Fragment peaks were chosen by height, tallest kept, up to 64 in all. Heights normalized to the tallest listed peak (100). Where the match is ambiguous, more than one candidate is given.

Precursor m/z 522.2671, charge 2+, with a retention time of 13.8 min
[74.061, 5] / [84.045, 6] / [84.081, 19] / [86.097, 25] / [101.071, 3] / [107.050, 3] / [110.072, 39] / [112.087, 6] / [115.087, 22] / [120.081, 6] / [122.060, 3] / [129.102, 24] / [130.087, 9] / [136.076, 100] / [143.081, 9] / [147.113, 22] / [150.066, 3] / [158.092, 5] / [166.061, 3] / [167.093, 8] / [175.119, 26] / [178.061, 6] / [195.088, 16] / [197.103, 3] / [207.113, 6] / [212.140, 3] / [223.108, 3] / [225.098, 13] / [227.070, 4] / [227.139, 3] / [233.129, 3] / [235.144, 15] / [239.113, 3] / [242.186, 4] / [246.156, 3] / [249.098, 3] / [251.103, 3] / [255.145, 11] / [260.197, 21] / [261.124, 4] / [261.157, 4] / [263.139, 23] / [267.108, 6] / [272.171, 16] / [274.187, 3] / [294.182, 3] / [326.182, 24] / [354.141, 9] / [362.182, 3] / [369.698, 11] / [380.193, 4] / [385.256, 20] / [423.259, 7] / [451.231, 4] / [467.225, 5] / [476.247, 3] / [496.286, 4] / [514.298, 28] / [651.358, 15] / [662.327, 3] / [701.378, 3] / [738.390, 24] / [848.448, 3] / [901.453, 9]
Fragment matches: 175.119 [y1 +R], 272.171 [y2 +P], 385.256 [y3 +L], 514.298 [y4 +E], 651.358 [y5 +H], 326.182 [y5^2], 738.390 [y6 +S], 369.698 [y6^2], 901.453 [y7 +Y], 451.231 [y7^2], 143.081 [b2 +AA], 158.092 [y1-NH3], 255.145 [y2-NH3], 496.286 [y4-H2O], 115.087 [a2], 197.103 [internal-SH-CO], 223.108 [internal-YS-CO], 225.098 [internal-SH], 239.113 [internal-HE-CO], 249.098 [internal-HE-H2O], 251.103 [internal-YS], 267.108 [internal-HE], 354.141 [internal-SHE], 362.182 [internal-HEL-H2O], 380.193 [internal-HEL], 467.225 [internal-SHEL], 84.045 [E-H2O immonium], 86.097 [L/I immonium], 110.072 [H immonium], 112.087 [R-NH3 immonium], 136.076 [Y immonium]
Peptide call: AAYSHELPR
Assignment confidence: very high
Formula: C46H70N14O14 | Calculated mass: 1042.5196 Da | Mass error: +0.1 ppm | Explained intensity: 65% | Cleavages seen: 7 of 8 | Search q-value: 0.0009 | From protein: Large ribosomal subunit protein uL18 (RPL5, P26321)

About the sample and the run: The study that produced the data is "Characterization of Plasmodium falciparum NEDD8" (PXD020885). Taxonomy: Saccharomyces cerevisiae. Sample conditions: strain: BY4741; material: anti-HA immunoprecipitate of cell lysate; genotype: rub1 deletion expressing HA-tagged P. falciparum NEDD8; treatment: anti-HA immunoprecipitation; medium: YPD; extract: in-gel tryptic digest. The sample was digested using trypsin. Acquisition: HCD on Q Exactive HF.